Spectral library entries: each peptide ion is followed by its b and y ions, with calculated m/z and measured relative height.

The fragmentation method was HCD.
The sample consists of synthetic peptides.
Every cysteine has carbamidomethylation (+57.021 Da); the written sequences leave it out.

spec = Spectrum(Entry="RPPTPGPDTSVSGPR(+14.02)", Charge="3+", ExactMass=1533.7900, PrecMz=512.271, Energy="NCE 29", ions=[
    (189.135, 20, "y1"),
    (254.161, 30, "b2"),
    (286.187, 20, "y2"),
    (303.672, 50, "b6^2"),
    (343.209, 260, "y3"),
    (352.198, 20, "b7^2"),
    (409.711, 20, "b8^2"),
    (430.241, 999, "y4"),
    (452.262, 440, "b4"),
    (460.235, 150, "b9^2"),
    (465.238, 80, "y9^2"),
    (503.751, 80, "b10^2"),
    (529.309, 310, "y5"),
    (542.275, 120, "y11^2"),
    (553.285, 70, "b11^2"),
    (596.801, 20, "b12^2"),
    (606.336, 380, "b6"),
    (616.341, 270, "y6"),
    (717.389, 130, "y7"),
    (818.416, 190, "b8"),
    (832.416, 80, "y8"),
    (919.463, 50, "b9"),
    (986.490, 60, "y10"),
    (1006.495, 110, "b10")
])

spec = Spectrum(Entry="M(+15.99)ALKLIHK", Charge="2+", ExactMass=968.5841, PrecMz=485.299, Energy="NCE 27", ions=[
    (147.113, 999, "y1"),
    (219.080, 500, "b2"),
    (284.172, 629, "y2"),
    (319.721, 10, "y5^2"),
    (332.164, 529, "b3"),
    (376.263, 140, "y6^2"),
    (397.256, 200, "y3"),
    (411.782, 110, "y7^2"),
    (412.247, 539, "b7^2"),
    (460.259, 100, "b4"),
    (510.340, 390, "y4"),
    (573.343, 240, "b5"),
    (638.435, 549, "y5"),
    (686.427, 539, "b6"),
    (751.519, 500, "y6"),
    (822.556, 150, "y7"),
    (823.486, 749, "b7")
])

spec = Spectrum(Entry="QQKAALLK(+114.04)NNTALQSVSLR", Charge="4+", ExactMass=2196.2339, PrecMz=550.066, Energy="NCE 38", ions=[
    (175.119, 260, "y1"),
    (257.124, 40, "b2"),
    (288.203, 100, "y2"),
    (375.235, 460, "y3"),
    (385.219, 20, "b3"),
    (456.257, 20, "b4"),
    (474.303, 290, "y4"),
    (482.267, 30, "y12^3"),
    (527.294, 50, "b5"),
    (546.309, 30, "b14^3"),
    (561.336, 999, "y5"),
    (575.320, 20, "b15^3"),
    (637.353, 30, "b17^3"),
    (640.378, 70, "b6"),
    (689.394, 679, "y6"),
    (690.399, 200, "y18^3"),
    (753.462, 60, "b7"),
    (802.478, 270, "y7"),
    (873.515, 90, "y8"),
    (974.563, 20, "y9")
])

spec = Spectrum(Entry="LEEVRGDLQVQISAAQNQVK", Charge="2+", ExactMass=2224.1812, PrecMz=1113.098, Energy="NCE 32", ions=[
    (147.113, 146, "y1"),
    (243.134, 146, "b2"),
    (246.181, 244, "y2"),
    (372.177, 110, "b3"),
    (374.240, 110, "y3"),
    (471.245, 171, "b4"),
    (488.283, 512, "y4"),
    (570.306, 97, "b10^2"),
    (616.341, 244, "y5"),
    (627.346, 207, "b5"),
    (634.336, 183, "b11^2"),
    (687.378, 366, "y6"),
    (690.878, 207, "b12^2"),
    (734.394, 146, "b13^2"),
    (758.416, 183, "y7"),
    (799.394, 487, "b7"),
    (845.448, 719, "y8"),
    (869.460, 97, "b16^2"),
    (912.479, 317, "b8"),
    (927.513, 292, "y17^2"),
    (958.532, 158, "y9"),
    (990.511, 317, "b18^2"),
    (992.035, 341, "y18^2"),
    (1040.045, 158, "b19^2"),
    (1040.537, 560, "b9"),
    (1056.556, 110, "y19^2"),
    (1086.590, 292, "y10"),
    (1139.605, 585, "b10"),
    (1185.659, 195, "y11"),
    (1267.664, 646, "b11"),
    (1380.748, 999, "b12"),
    (1426.801, 195, "y13"),
    (1467.780, 341, "b13"),
    (1538.817, 585, "b14"),
    (1609.854, 475, "b15"),
    (1737.913, 231, "b16")
])